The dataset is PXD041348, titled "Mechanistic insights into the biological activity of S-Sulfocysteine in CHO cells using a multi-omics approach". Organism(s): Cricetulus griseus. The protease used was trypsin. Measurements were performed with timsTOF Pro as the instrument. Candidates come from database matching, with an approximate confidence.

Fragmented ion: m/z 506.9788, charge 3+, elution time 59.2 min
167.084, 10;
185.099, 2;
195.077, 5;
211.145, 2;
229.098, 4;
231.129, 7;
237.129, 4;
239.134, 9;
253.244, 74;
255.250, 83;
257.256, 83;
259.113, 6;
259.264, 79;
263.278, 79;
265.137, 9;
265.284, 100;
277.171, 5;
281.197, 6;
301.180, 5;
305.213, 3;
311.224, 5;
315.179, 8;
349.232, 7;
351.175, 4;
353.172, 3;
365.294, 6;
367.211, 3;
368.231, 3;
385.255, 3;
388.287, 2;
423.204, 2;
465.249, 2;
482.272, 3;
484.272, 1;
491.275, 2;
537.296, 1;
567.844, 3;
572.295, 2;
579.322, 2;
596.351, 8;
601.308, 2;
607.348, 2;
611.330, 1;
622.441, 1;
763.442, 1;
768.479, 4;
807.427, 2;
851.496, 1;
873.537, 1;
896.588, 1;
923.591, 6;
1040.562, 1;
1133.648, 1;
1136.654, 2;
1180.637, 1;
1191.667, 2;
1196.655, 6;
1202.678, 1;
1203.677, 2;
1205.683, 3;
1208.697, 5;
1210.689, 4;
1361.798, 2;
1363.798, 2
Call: (tmtpro)-GEK(tmtpro)PNPLR [probable, 90%]
Mods: a TMTpro tag on the N-terminus and a TMTpro tag on K3 | Calculated monoisotopic mass: 1517.9175 Da | Bond coverage: 3 of 7 | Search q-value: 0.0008 | Observed mass: 1517.915 Da | Order not shown by the fragments: G1-E2, P4-N5, P6-R8
Peak annotations: [(305.213, "intact tag"), (368.231, "y3-NH3+"), (385.255, "y3+"), (482.272, "y4-NH3+"), (491.275, "b2+"), (567.844, "b5++"), (579.322, "y5-NH3+"), (596.351, "y5+"), (923.591, "b3+")]